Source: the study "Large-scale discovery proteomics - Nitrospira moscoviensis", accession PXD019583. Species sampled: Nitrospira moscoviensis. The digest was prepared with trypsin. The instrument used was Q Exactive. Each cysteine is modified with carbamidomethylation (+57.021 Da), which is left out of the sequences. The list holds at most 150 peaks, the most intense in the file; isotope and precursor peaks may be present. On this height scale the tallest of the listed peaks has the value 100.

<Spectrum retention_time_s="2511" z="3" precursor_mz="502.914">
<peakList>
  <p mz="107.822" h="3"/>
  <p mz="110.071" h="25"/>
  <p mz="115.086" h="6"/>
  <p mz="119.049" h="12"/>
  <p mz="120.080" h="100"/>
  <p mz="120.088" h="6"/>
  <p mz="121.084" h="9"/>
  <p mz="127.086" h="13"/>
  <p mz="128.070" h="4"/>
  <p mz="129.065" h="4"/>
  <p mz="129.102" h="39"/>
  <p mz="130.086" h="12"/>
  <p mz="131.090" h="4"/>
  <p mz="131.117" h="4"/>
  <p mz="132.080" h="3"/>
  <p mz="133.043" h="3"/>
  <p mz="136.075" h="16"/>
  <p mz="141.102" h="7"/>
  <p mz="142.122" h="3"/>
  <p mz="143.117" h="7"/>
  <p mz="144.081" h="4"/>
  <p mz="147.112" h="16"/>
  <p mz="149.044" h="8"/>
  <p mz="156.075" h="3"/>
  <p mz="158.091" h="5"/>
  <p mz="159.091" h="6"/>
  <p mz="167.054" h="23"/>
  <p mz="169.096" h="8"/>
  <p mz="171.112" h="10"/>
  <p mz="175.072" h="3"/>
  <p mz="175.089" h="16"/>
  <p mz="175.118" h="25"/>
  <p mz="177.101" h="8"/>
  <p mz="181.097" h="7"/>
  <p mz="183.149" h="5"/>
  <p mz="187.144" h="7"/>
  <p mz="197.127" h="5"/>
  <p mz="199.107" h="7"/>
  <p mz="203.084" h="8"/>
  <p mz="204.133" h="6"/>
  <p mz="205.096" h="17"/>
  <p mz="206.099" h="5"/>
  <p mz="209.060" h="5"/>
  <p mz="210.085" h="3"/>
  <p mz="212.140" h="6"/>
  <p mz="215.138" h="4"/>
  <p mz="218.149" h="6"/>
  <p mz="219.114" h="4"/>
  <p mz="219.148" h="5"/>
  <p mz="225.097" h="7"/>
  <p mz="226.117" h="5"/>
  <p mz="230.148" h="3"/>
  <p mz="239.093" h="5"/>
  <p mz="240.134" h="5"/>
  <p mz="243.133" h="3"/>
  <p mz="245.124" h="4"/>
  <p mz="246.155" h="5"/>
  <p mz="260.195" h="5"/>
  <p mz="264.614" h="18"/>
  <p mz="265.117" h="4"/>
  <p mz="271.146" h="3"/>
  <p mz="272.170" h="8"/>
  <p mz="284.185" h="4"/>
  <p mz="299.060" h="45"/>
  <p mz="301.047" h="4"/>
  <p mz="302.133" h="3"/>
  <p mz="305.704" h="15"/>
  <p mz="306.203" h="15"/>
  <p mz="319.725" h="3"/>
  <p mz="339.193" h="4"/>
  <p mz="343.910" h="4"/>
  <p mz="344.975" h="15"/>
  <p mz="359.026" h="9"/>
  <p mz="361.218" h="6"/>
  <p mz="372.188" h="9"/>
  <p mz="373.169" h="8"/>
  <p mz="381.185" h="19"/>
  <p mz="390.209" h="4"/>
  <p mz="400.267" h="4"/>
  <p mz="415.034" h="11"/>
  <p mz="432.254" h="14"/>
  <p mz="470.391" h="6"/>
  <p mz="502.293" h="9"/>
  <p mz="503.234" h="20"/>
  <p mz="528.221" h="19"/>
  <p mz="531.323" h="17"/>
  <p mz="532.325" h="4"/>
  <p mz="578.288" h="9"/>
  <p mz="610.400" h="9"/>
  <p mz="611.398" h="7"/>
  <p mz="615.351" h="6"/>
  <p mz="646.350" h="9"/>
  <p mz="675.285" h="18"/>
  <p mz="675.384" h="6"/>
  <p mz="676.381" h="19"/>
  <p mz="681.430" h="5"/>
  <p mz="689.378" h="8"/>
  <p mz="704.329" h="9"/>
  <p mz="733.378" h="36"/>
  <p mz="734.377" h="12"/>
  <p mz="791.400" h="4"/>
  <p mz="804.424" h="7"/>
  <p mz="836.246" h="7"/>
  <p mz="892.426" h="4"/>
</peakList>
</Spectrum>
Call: HSGVM(+15.99)FVSDVAVSR
Estimated confidence: firm, 99%
Other candidates: -
Modified residues: oxidation on M5
Monoisotopic mass: 1505.7297 Da
Share of listed intensity explained: 35%
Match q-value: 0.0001
Protein's organism: Nitrospira moscoviensis
Neutral mass: 1505.720 Da
Order not fixed by the main ion series: H1-S2, G3-V4, V12-S13
Fragment annotation:
- 110.071: imm. H
- 120.080: imm. F
- 121.084: imm. F 13C
- 158.091: y1-17
- 175.118: y1
- 225.097: b2
- 245.124: y2-17
- 264.614: b5^2
- 265.117: b5^2 13C
- 302.133: internal-VSD
- 361.218: y3
- 373.169: internal-SDVA
- 381.185: b4
- 432.254: y4
- 528.221: b5
- 531.323: y5
- 532.325: y5 13C
- 646.350: y6
- 675.285: b6
- 733.378: y7
- 734.377: y7 13C